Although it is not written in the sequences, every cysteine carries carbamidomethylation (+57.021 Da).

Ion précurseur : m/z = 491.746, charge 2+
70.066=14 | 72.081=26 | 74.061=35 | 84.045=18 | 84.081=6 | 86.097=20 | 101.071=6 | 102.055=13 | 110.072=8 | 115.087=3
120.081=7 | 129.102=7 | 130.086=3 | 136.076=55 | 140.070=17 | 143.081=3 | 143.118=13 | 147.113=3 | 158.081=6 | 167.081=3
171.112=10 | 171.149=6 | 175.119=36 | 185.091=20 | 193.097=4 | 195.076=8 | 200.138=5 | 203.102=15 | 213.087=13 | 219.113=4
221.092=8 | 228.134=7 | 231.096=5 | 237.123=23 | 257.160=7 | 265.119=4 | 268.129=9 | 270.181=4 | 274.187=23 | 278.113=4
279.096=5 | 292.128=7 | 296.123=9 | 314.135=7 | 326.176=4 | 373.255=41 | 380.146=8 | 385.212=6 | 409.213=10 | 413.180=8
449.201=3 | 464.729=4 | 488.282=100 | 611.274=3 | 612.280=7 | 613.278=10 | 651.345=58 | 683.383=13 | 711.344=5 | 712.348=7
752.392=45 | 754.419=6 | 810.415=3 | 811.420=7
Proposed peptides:
1) ETTYDVVR - near certain
Elemental formula: C42H67N11O16
Matched intensity: 63%
Protein match: Imidazole glycerol phosphate synthase subunit HisF (hisF, A0A9R0U7M2)
Protein positions: 61-68
Species: Amycolatopsis mediterranei
Labelled peaks: 488.28 is y4, 651.35 is y5, 136.08 is imm. Y, 752.39 is y6, 373.26 is y3, 175.12 is y1, 74.06 is imm. T, 72.08 is imm. V, 237.12 is TY-CO internal, 274.19 is y2, 84.05 is imm. E-H2O, 203.10 is a2, 213.09 is b2-H2O, 102.06 is a1, 380.15 is TYD internal, 257.16 is y2-NH3, 314.14 is b3-H2O, 231.10 is b2, 279.10 is YD internal, 326.18 is y5²⁺, 265.12 is TY internal

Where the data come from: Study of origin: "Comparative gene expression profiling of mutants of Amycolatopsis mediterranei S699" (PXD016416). The origin of the sample is Amycolatopsis mediterranei S699. Peptides were generated by digestion with trypsin. Instrument of acquisition: Q Exactive.